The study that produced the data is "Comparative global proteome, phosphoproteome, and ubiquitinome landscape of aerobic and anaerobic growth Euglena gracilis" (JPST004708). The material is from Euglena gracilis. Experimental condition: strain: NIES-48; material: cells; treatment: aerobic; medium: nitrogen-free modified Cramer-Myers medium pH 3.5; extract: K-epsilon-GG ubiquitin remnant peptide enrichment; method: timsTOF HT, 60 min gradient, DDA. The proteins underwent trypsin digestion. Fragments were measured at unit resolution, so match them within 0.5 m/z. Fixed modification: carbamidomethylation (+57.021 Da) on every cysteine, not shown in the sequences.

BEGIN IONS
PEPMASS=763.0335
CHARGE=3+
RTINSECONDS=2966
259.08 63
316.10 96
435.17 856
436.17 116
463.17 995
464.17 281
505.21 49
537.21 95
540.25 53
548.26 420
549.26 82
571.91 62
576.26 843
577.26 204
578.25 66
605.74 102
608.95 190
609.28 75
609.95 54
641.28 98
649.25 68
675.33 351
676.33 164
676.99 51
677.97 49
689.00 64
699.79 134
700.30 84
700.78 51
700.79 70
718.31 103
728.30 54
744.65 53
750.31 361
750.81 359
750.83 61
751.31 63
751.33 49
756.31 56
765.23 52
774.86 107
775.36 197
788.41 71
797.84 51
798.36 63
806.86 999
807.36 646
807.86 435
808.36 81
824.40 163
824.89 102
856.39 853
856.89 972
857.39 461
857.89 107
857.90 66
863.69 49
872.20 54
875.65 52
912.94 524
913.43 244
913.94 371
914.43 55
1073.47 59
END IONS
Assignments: {"259.08": "b2", "316.10": "b3", "463.17": "b4", "464.17": "b4 iso1", "537.21": "y9^2", "576.26": "b5", "577.26": "b5 iso1", "605.74": "y10^2", "641.28": "y5", "649.25": "y11^2", "675.33": "b6", "676.33": "b6 iso1", "699.79": "y12^2", "750.31": "y13^2", "756.31": "y6", "788.41": "b7", "806.86": "y14^2", "824.40": "b15^2", "856.89": "y15^2", "912.94": "y16^2", "1073.47": "y9"}
Ranked matches:
1. [-17.0265]-QFGFIVLTTSHGIM[+15.9949]DHEEAR	99%
Molecular formula: C101H151N27O32S | Theoretical neutral mass: 2286.0739 Da | Mass error: +2.1 ppm | Matched intensity: 48% | Backbone bonds with an ion: 12 of 19 | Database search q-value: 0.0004 | Source protein: 40S small subunit ribosomal protein uS8 (A0A7L5NWM3) | Location: 98-117